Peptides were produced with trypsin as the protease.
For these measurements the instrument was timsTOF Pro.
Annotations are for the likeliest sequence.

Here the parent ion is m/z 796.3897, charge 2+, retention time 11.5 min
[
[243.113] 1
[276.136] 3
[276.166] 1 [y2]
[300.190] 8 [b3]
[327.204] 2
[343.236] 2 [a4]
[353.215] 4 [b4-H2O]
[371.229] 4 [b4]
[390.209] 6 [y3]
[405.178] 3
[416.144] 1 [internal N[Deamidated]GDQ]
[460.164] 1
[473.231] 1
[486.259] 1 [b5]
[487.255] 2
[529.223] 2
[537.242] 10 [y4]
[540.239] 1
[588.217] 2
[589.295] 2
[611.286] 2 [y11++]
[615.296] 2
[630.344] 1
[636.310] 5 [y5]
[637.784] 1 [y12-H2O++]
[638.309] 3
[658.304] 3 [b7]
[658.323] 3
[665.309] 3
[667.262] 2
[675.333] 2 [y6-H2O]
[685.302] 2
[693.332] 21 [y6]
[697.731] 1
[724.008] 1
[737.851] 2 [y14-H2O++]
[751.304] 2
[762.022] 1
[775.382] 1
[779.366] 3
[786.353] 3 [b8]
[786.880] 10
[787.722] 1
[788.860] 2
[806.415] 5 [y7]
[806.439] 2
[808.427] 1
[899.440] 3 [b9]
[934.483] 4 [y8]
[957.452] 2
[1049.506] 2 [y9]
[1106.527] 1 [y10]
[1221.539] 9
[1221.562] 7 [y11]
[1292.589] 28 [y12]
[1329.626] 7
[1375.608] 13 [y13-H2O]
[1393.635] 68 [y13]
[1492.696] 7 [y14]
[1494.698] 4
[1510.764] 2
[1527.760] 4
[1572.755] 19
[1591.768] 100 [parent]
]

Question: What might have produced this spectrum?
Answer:
  VVTAN[Deamidated]GDQLGVM[Oxidation]NTR (99%)